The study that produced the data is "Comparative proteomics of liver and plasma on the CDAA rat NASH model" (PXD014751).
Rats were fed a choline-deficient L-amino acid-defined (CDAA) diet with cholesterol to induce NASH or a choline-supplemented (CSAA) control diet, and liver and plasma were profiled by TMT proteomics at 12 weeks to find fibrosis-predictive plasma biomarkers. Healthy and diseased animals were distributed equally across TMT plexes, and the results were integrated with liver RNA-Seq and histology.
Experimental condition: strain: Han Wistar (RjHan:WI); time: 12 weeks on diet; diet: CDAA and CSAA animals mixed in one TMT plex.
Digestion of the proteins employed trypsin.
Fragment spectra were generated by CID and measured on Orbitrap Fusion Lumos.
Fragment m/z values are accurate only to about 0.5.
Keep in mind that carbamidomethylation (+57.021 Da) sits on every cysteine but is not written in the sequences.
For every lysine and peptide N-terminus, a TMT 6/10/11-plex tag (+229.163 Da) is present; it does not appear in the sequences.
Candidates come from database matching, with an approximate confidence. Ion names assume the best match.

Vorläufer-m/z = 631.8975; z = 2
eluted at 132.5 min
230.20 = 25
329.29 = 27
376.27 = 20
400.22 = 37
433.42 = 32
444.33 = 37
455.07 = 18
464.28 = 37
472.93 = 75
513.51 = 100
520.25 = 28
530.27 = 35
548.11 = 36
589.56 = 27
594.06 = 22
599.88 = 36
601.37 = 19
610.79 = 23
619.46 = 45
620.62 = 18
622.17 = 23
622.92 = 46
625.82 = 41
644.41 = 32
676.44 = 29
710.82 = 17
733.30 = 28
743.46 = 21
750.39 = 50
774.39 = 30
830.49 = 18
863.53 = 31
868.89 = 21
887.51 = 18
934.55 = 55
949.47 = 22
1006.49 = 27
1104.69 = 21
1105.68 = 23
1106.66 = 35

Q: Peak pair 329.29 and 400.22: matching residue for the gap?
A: Here the gap is 70.93, a match for alanine (A) with its residue mass of 71.04.

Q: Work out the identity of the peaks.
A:
b1: 329.29
y1: 376.27
b2: 400.22
y2: 433.42
b3: 513.51
y3: 520.25
y4-H2O: 601.37
y4: 619.46
y4 M+1: 620.62
parent-H2O^2: 622.92
b4: 644.41
b5: 743.46
y5: 750.39
b6: 830.49
y6: 863.53
b7: 887.51
y7: 934.55

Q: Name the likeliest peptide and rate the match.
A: VAIMVSGK - secure, 99%

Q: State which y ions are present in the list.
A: y1, y2, y3, y4, y5, y6 and y7.